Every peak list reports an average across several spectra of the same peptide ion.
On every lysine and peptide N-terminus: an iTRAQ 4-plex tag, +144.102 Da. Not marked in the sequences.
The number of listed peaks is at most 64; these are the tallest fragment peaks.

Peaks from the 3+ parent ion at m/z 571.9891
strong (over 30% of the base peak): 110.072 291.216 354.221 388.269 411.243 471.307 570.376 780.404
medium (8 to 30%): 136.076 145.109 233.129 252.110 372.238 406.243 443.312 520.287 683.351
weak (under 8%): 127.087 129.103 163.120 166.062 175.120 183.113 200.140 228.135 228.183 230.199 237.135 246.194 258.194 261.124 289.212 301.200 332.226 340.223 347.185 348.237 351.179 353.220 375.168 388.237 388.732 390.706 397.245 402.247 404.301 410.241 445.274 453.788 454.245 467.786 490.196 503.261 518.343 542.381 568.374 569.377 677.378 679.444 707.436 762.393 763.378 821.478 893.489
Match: INVVHNIPYNDK - very strong, 99%
Modified residues: only the fixed ones
Chemical formula: C72[13C]6H124N20[15N]2O21
Calculated monoisotopic mass: 1712.9453 Da
Residues the ladder does not order: none
Peak assignments:
110.072 imm H
291.216 y1
411.243 b6 2+
354.221 b5 2+
570.376 b4
471.307 b3
780.404 y5
520.287 y3
145.109 intact tag
683.351 y4
252.110 internal HN
443.312 a3
372.238 b2
233.129 internal PY-CO
406.243 y2
136.076 imm Y
200.140 internal NI-CO
390.706 y5 2+
707.436 b5
258.194 b1
821.478 b6
503.261 y3-NH3
542.381 a4
261.124 internal PY
228.135 internal NI
230.199 a1
467.786 b7 2+
763.378 y5-NH3
490.196 internal PYND
375.168 internal PYN
893.489 y6
762.393 y5-H2O
351.179 internal VHN
237.135 internal VH
679.444 a5
388.237 y2-H2O

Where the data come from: The sample derives from Plasmodium falciparum. MS/MS fragmentation: HCD.